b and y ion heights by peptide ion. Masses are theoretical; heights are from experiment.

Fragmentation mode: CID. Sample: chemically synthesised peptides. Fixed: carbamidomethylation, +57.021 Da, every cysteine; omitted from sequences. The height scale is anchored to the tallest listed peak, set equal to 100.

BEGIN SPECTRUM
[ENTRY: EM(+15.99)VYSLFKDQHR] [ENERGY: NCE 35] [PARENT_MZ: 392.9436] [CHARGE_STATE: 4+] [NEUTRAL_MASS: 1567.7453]
Mass | rel_int | Annotation
----- | ----- | -----
147.417 | 1 | y(3)+++
156.593 | 1 | y(2)++
175.119 | 5 | y(1)
220.622 | 16 | y(3)++
228.458 | 2 | y(5)+++
277.085 | 3 | b(2)
277.480 | 3 | y(6)+++
278.135 | 1 | y(4)++
312.178 | 2 | y(2)
315.175 | 9 | y(7)+++
342.183 | 4 | y(5)++
344.186 | 45 | y(8)+++
376.154 | 2 | b(3)
398.540 | 80 | y(9)+++
415.717 | 40 | y(6)++
431.563 | 100 | y(10)+++
440.236 | 1 | y(3)
465.552 | 1 | b(11)+++
472.259 | 20 | y(7)++
480.575 | 3 | y(11)+++
507.752 | 1 | b(8)++
515.775 | 29 | y(8)++
539.217 | 1 | b(4)
555.263 | 1 | y(4)
565.265 | 14 | b(9)++
597.307 | 5 | y(9)++
626.249 | 2 | b(5)
629.295 | 1 | b(10)++
683.358 | 1 | y(5)
739.333 | 1 | b(6)
830.427 | 1 | y(6)
886.401 | 1 | b(7)
END SPECTRUM

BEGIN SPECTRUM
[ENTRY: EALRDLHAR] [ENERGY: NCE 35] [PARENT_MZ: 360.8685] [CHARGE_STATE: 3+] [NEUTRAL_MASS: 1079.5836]
Mass | rel_int | Annotation
----- | ----- | -----
123.582 | 1 | y(2)++
246.156 | 3 | y(2)
248.653 | 2 | y(4)++
293.153 | 1 | b(5)++
314.171 | 1 | b(3)
383.215 | 100 | y(3)
384.217 | 36 | y(6)++
418.225 | 10 | b(7)++
453.743 | 14 | b(8)++
470.272 | 14 | b(4)
496.299 | 4 | y(4)
585.299 | 63 | b(5)
611.326 | 3 | y(5)
698.383 | 2 | b(6)
835.442 | 1 | b(7)
END SPECTRUM

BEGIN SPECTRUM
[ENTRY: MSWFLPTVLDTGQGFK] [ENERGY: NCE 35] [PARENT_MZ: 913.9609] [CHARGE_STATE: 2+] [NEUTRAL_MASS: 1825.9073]
Mass | rel_int | Annotation
----- | ----- | -----
294.181 | 1 | y(2)
351.203 | 1 | y(3)
405.159 | 2 | b(3)
433.224 | 1 | y(8)++
479.261 | 1 | y(4)
482.759 | 1 | y(9)++
533.282 | 1 | y(10)++
536.283 | 2 | y(5)
552.228 | 4 | b(4)
581.809 | 1 | y(11)++
637.330 | 10 | y(6)
638.351 | 4 | y(12)++
665.312 | 17 | b(5)
711.885 | 1 | y(13)++
752.357 | 8 | y(7)
762.364 | 1 | b(6)
804.925 | 6 | y(14)++
848.441 | 1 | y(15)++
863.412 | 1 | b(7)
865.441 | 18 | y(8)
962.480 | 5 | b(8)
964.510 | 3 | y(9)
1065.557 | 2 | y(10)
1075.564 | 3 | b(9)
1162.610 | 100 | y(11)
1190.591 | 1 | b(10)
1275.694 | 11 | y(12)
1291.639 | 1 | b(11)
1348.661 | 1 | b(12)
1422.763 | 4 | y(13)
1476.719 | 1 | b(13)
1533.741 | 1 | b(14)
1608.842 | 1 | y(14)
1680.809 | 1 | b(15)
END SPECTRUM

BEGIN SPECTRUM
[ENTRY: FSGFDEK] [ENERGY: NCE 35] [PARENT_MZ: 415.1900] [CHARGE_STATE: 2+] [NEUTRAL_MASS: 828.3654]
Mass | rel_int | Annotation
----- | ----- | -----
147.113 | 1 | y(1)
235.108 | 34 | b(2)
276.155 | 28 | y(2)
292.129 | 1 | b(3)
298.140 | 1 | y(5)++
341.656 | 1 | y(6)++
391.182 | 3 | y(3)
439.198 | 1 | b(4)
538.251 | 4 | y(4)
554.225 | 32 | b(5)
595.272 | 100 | y(5)
682.304 | 33 | y(6)
683.267 | 7 | b(6)
END SPECTRUM

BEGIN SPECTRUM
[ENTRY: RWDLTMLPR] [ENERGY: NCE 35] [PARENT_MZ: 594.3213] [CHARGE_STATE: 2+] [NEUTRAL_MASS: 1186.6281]
Mass | rel_int | Annotation
----- | ----- | -----
175.119 | 3 | y(1)
272.172 | 10 | y(2)
286.153 | 1 | b(4)++
309.176 | 1 | y(5)++
343.188 | 7 | b(2)
385.256 | 4 | y(3)
402.197 | 1 | b(6)++
423.231 | 1 | y(7)++
458.215 | 76 | b(3)
516.271 | 7 | y(8)++
516.296 | 7 | y(4)
571.299 | 10 | b(4)
617.344 | 9 | y(5)
672.346 | 4 | b(5)
730.428 | 100 | y(6)
803.387 | 18 | b(6)
845.455 | 19 | y(7)
916.471 | 45 | b(7)
1013.524 | 8 | b(8)
1031.534 | 29 | y(8)
END SPECTRUM

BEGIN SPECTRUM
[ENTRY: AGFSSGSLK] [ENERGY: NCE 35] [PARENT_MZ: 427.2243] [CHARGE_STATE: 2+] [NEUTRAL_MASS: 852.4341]
Mass | rel_int | Annotation
----- | ----- | -----
129.066 | 4 | b(2)
147.113 | 2 | y(1)
246.145 | 1 | y(5)++
260.197 | 2 | y(2)
276.134 | 18 | b(3)
347.229 | 3 | y(3)
363.166 | 100 | b(4)
363.195 | 100 | y(7)++
391.706 | 4 | y(8)++
404.250 | 15 | y(4)
450.198 | 5 | b(5)
491.282 | 33 | y(5)
507.220 | 1 | b(6)
578.314 | 86 | y(6)
594.252 | 1 | b(7)
707.336 | 5 | b(8)
725.383 | 39 | y(7)
782.404 | 16 | y(8)
END SPECTRUM

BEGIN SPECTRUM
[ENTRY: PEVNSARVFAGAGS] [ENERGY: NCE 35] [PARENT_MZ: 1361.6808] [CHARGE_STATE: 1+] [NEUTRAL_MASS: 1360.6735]
Mass | rel_int | Annotation
----- | ----- | -----
440.214 | 2 | b(4)
509.235 | 1 | y(6)
527.246 | 1 | b(5)
598.283 | 2 | b(6)
608.304 | 1 | y(7)
754.384 | 12 | b(7)
764.405 | 4 | y(8)
835.442 | 10 | y(9)
853.453 | 2 | b(8)
922.474 | 6 | y(10)
1000.521 | 4 | b(9)
1036.517 | 5 | y(11)
1071.558 | 5 | b(10)
1128.580 | 6 | b(11)
1135.585 | 100 | y(12)
1199.617 | 4 | b(12)
1256.638 | 25 | b(13)
1264.628 | 2 | y(13)
END SPECTRUM